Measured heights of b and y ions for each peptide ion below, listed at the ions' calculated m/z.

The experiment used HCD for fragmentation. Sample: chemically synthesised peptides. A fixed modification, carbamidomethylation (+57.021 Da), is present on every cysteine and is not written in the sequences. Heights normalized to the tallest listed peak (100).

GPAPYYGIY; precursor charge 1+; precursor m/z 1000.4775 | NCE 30
846.403|7 (y7)
819.404|32 (b8)
775.366|100 (y6)
706.320|38 (b7)
678.313|26 (y5)
649.298|64 (b6)
515.250|26 (y4)
486.235|54 (b5)
352.187|8 (y3)
323.171|22 (b4)
295.165|18 (y2)
226.119|31 (b3)
155.081|21 (b2)

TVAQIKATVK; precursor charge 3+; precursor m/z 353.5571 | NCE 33
858.541|6 (y8)
787.504|10 (y7)
712.435|7 (b7)
659.445|73 (y6)
546.361|71 (y5)
479.308|4 (y9++)
429.774|49 (y8++)
418.266|69 (y4)
407.245|2 (b8++)
394.255|7 (y7++)
347.229|33 (y3)
330.226|5 (y6++)
273.684|4 (y5++)
272.160|6 (b3)
246.181|24 (y2)
201.123|32 (b2)
147.113|100 (y1)

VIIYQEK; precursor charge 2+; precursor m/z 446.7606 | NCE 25
793.445|14 (y6)
680.361|100 (y5)
567.277|22 (y4)
404.214|5 (y3)
397.226|2 (y6++)
340.684|3 (y5++)
326.244|2 (b3)
276.155|3 (y2)
213.160|29 (b2)

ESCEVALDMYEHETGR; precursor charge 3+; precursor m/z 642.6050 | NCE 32
1420.653|1 (y12)
1321.584|8 (y11)
1250.547|10 (y10)
1137.463|32 (y9)
1022.436|18 (y8)
891.396|32 (y7)
855.367|4 (y14++)
775.351|13 (y13++)
728.332|36 (y6)
710.830|39 (y12++)
676.261|1 (b6)
661.296|100 (y11++)
625.777|52 (y10++)
605.224|1 (b5)
599.290|43 (y5)
569.235|48 (y9++)
511.722|29 (y8++)
506.155|4 (b4)
462.231|20 (y4)
446.201|13 (y7++)
377.113|9 (b3)
364.670|3 (y6++)
333.188|17 (y3)
300.148|37 (y5++)
232.140|6 (y2)
217.082|5 (b2)
175.119|5 (y1)

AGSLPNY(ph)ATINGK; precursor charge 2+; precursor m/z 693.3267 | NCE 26
1057.471|55 (y9)
960.419|4 (y8)
854.344|2 (b8)
846.376|2 (y7)
657.808|1 (y12++)
629.297|1 (y11++)
603.346|3 (y6)
585.781|15 (y10++)
532.309|3 (y5)
529.239|100 (y9++)
431.261|2 (y4)
329.182|4 (b4)
318.177|5 (y3)
216.098|10 (b3)
204.134|2 (y2)
147.113|1 (y1)

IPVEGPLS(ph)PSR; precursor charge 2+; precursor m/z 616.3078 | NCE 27
1118.524|7 (y10)
1021.471|23 (y9)
922.403|14 (y8)
793.360|20 (y7)
736.339|9 (y6)
559.766|100 (y10++)
526.202|3 (y4)
496.277|7 (b5)
439.255|14 (b4)
359.204|24 (y3)
310.213|7 (b3)
211.144|20 (b2)
175.119|9 (y1)

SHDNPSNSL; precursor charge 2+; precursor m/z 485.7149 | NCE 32
839.328|11 (b8)
752.296|31 (b7)
638.253|27 (b6)
551.221|14 (b5)
517.262|6 (y5)
454.168|100 (b4)
420.168|12 (b8++)
376.652|5 (b7++)
340.125|24 (b3)
333.177|2 (y3)
319.630|3 (b6++)
225.098|42 (b2)
219.134|50 (y2)
132.102|37 (y1)
110.071|7 (imm. H)

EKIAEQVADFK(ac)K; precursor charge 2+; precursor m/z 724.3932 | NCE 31
1301.674|4 (b11)
1190.642|60 (y10)
1131.568|6 (b10)
1077.557|100 (y9)
1006.520|42 (y8)
984.500|9 (b9)
877.478|26 (y7)
869.473|4 (b8)
798.436|6 (b7)
749.419|34 (y6)
699.367|5 (b6)
659.872|18 (y11++)
650.351|53 (y5)
579.314|31 (y4)
571.309|8 (b5)
464.287|44 (y3)
442.266|13 (b4)
371.229|65 (b3)
317.218|38 (y2)
258.145|28 (b2)
147.113|17 (y1)

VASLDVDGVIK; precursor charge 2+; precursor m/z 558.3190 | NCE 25
1016.562|24 (y10)
945.525|100 (y9)
858.493|19 (y8)
856.441|1 (b9)
745.409|57 (y7)
630.382|14 (y6)
585.324|1 (b6)
531.314|9 (y5)
508.785|6 (y10++)
486.256|4 (b5)
473.266|13 (y9++)
429.750|2 (y8++)
416.287|6 (y4)
371.229|3 (b4)
260.197|5 (y2)
258.145|16 (b3)
171.113|54 (b2)
147.113|4 (y1)

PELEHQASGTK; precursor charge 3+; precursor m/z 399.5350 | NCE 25
949.437|8 (b9)
857.411|8 (y8)
728.369|19 (y7)
606.288|29 (b5)
591.310|52 (y6)
550.273|100 (y10++)
525.746|7 (b10++)
485.751|100 (y9++)
475.222|16 (b9++)
469.229|30 (b4)
463.251|81 (y5)
446.712|6 (b8++)
429.209|18 (y8++)
403.196|25 (b7++)
392.214|34 (y4)
367.677|72 (b6++)
364.688|58 (y7++)
340.187|14 (b3)
305.182|13 (y3)
303.648|42 (b5++)
296.158|4 (y6++)
248.160|4 (y2)
227.103|44 (b2)
147.113|34 (y1)

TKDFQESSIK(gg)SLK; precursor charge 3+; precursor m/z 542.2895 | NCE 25
1036.495|9 (b9)
1005.557|22 (y8)
923.411|27 (b8)
876.515|52 (y7)
836.378|14 (b7)
789.483|66 (y6)
762.407|9 (y12++)
749.346|33 (b6)
739.878|8 (b12++)
702.451|42 (y5)
698.359|47 (y11++)
640.846|8 (y10++)
639.820|13 (b10++)
620.304|23 (b5)
589.367|100 (y4)
567.312|6 (y9++)
503.282|11 (y8++)
492.245|7 (b4)
462.209|6 (b8++)
438.761|23 (y7++)
418.693|18 (b7++)
395.245|17 (y6++)
375.177|26 (b6++)
351.729|15 (y5++)
347.229|40 (y3)
345.177|7 (b3)
310.656|10 (b5++)
295.187|6 (y4++)
260.197|8 (y2)
230.150|21 (b2)
147.113|24 (y1)